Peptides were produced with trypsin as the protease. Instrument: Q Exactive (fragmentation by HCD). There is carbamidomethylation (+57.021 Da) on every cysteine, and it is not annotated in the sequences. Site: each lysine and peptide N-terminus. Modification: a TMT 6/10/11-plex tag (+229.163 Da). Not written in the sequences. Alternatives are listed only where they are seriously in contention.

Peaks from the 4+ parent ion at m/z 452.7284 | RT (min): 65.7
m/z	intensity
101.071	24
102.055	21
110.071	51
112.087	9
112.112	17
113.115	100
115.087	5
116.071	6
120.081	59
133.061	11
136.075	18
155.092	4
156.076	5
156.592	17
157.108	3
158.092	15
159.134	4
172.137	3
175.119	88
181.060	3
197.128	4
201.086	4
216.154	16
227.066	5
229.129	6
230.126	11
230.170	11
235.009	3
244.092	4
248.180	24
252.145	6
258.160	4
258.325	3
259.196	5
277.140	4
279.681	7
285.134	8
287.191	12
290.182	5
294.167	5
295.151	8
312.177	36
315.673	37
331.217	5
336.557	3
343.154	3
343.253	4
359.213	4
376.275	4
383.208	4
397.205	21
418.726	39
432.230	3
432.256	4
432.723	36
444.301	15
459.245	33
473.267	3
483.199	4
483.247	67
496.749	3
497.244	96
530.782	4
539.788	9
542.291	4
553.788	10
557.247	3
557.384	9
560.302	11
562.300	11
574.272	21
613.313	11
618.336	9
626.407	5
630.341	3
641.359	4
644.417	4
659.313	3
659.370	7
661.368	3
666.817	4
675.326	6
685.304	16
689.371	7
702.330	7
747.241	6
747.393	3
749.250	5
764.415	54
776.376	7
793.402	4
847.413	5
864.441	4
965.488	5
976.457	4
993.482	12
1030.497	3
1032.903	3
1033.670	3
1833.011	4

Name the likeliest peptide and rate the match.
ERDYAEIQDFHR, almost certain

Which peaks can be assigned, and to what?
101.071 = imm. Q | 102.055 = imm. E | 110.071 = imm. H | 112.087 = imm. R-NH3 | 120.081 = imm. F | 136.075 = imm. Y | 156.592 = y2++ | 157.108 = y1-H2O | 158.092 = y1-NH3 | 175.119 = y1 | 201.086 = int. AE | 230.126 = y3++ | 230.170 = tag ion | 244.092 = int. QD | 258.160 = b2++ | 285.134 = int. FH | 294.167 = y2-H2O | 295.151 = y2-NH3 | 312.177 = y2 | 315.673 = b3++ | 331.217 = a1 | 343.154 = y5-NH3++ | 359.213 = b1 | 397.205 = b4++ | 432.723 = b5++ | 459.245 = y3 | 497.244 = b6++ | 553.788 = b7++ | 557.247 = y4-NH3 | 574.272 = y4 | 613.313 = b3-NH3 | 630.341 = b3 | 666.817 = b9-NH3++ | 675.326 = b9++ | 685.304 = y5-NH3 | 702.330 = y5 | 776.376 = b4-NH3 | 793.402 = b4 | 847.413 = b5-NH3 | 864.441 = b5 | 965.488 = a6 | 976.457 = b6-NH3 | 993.482 = b6

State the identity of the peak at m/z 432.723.
What appears at m/z 432.723 is b5++, namely the first 5 residues (ERDYA), charge 2+.

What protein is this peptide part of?
Partitioning defective 3 homolog (Pard3, Q99NH2), residues 1073 to 1084.

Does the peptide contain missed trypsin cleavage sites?
1: after R2.

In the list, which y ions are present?
y1, y2, y3, y4 and y5.